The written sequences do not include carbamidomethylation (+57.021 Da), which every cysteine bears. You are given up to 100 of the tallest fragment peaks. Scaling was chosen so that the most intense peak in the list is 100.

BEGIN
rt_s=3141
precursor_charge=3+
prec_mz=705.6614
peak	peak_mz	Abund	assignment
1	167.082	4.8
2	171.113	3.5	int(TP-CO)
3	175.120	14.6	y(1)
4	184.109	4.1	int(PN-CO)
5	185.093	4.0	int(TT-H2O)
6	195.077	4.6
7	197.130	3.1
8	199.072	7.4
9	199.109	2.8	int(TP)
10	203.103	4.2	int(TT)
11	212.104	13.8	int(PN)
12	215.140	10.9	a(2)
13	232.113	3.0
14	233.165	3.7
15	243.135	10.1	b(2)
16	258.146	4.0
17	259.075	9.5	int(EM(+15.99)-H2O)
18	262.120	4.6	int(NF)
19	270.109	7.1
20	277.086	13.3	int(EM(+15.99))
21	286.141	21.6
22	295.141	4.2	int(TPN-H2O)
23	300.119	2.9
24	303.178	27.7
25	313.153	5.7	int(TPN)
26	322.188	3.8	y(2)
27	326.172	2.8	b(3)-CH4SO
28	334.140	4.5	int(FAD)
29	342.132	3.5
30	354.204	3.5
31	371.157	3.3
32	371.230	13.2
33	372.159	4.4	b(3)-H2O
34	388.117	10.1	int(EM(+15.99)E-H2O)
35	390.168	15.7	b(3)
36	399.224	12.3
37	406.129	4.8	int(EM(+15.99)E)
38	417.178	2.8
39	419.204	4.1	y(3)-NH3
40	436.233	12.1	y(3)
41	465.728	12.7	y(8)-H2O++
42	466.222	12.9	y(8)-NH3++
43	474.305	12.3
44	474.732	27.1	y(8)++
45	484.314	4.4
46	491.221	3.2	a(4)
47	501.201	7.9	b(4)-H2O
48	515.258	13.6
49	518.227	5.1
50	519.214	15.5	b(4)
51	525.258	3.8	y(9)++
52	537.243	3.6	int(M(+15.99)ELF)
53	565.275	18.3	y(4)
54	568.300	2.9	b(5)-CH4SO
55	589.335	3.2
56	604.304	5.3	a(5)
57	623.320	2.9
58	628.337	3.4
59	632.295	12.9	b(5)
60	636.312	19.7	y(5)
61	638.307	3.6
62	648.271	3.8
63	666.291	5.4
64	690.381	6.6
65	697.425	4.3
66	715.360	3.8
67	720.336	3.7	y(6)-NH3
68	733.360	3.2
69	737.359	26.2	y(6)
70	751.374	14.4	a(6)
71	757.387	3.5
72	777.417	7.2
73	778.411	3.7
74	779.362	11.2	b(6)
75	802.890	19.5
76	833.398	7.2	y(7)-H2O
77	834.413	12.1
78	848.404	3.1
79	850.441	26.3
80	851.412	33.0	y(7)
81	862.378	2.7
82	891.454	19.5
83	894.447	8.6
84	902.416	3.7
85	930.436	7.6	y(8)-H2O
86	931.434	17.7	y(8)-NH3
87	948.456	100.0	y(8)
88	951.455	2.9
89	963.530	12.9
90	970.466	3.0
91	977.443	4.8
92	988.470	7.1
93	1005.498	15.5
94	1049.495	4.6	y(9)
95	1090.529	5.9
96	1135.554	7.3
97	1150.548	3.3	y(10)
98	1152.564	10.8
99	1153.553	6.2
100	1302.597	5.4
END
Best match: IEM(+15.99)ELFADTTPNTAENFR
Confidence: 0.99
PTMs: oxidation on M3 | Molecular formula: C91H139N23O33S | Mass error: -0.1 ppm | Share of listed intensity explained: 58% | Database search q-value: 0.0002 | Protein match: Peptidyl-prolyl cis-trans isomerase CYP18-4 (CYP18-4, Q42406) | Observed mass: 2113.962 Da | Residues whose order the peaks leave open: I1-E2, A7-D8

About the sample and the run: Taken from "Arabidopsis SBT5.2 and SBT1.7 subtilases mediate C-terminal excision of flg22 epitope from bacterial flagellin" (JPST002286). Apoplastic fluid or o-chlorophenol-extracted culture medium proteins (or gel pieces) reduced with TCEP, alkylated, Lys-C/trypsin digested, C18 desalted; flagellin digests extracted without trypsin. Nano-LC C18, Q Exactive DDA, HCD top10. The sample: organism: Arabidopsis thaliana; strain: Columbia; material: submerged culture medium; genotype: wild type; medium: B5 liquid medium with 1% sucrose; extract: Lys-C/trypsin digest. The enzyme used for digestion was trypsin. MS/MS on Q Exactive, fragmentation by HCD.